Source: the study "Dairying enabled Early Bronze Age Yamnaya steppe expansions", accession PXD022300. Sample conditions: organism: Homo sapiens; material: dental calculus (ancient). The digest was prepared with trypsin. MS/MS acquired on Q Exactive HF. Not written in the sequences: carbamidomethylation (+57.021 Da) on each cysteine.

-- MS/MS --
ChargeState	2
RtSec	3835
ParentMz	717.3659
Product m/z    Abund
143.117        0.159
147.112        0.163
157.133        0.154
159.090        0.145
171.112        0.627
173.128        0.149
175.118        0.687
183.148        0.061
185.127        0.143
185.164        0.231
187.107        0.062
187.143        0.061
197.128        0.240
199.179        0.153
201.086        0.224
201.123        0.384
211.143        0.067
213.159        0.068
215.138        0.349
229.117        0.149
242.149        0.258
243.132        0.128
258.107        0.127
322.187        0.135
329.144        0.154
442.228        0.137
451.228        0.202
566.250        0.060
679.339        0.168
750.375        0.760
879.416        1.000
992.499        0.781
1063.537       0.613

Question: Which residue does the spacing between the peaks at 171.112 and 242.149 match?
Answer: The spacing of 71.037 matches alanine (A), whose residue mass is 71.037.

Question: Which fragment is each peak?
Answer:
y1 +R	175.118
y2 +F	322.187
y3 +E	451.228
y4 +D	566.250
y5 +L	679.339
y6 +A	750.375
y7 +E	879.416
y8 +L	992.499
y9 +A	1063.537
b2 +LG	171.112
b3 +A	242.149
b5 +EA	442.228
a2	143.117
AL-28 internal	157.133
AL internal	185.127
AE internal	201.086
LD-28 internal	201.123
LE-28 internal	215.138
LD internal	229.117
LE internal	243.132
GAE internal	258.107
GAEA internal	329.144

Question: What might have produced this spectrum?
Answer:
  LGAEALEALDEFR 99%

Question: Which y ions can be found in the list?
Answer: y1, y2, y3, y4, y5, y6, y7, y8 and y9.